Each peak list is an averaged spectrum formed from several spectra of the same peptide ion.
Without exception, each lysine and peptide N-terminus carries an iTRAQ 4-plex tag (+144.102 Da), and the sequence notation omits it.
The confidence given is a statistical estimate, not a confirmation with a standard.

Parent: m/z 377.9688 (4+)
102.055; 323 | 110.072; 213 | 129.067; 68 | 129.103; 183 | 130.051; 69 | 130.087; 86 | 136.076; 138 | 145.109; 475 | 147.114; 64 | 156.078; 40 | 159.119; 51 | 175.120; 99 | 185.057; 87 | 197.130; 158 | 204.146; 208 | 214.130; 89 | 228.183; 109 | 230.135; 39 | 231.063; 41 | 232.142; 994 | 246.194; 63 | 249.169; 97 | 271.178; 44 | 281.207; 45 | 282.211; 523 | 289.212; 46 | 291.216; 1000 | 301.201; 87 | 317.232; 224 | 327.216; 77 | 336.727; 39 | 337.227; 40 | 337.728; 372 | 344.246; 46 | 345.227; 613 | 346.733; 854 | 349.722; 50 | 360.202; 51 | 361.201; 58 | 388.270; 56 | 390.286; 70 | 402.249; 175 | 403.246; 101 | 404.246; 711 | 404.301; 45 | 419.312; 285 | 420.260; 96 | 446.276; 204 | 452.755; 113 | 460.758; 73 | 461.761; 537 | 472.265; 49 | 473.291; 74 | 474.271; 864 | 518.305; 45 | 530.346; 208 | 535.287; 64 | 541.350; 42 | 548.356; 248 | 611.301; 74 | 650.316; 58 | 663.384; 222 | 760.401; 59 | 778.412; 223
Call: SIEIDDEKK
Chance of being right: 0.99
Not ruled out: none close
Mods: only the fixed ones; Intensity explained: 67%; Cleavages seen: 8 of 8; Order not shown by the fragments: none
Explained peaks: y1 at 291.22, y2²⁺ at 282.21, y3²⁺ at 346.73, y4²⁺ at 404.25, y5²⁺ at 461.76, y6²⁺ at 518.31, b1 at 232.14, b2 at 345.23, b3 at 474.27, y3-H2O²⁺ at 337.73, y5-H2O²⁺ at 452.76, b2-H2O at 327.22, a1 at 204.15, a2 at 317.23, a3 at 446.28, int DD at 231.06, int EK at 402.25, imm. E at 102.06, tag ion at 145.11, int EK isotope at 403.25

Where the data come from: Organism: Plasmodium falciparum. For these spectra the fragmentation method was HCD.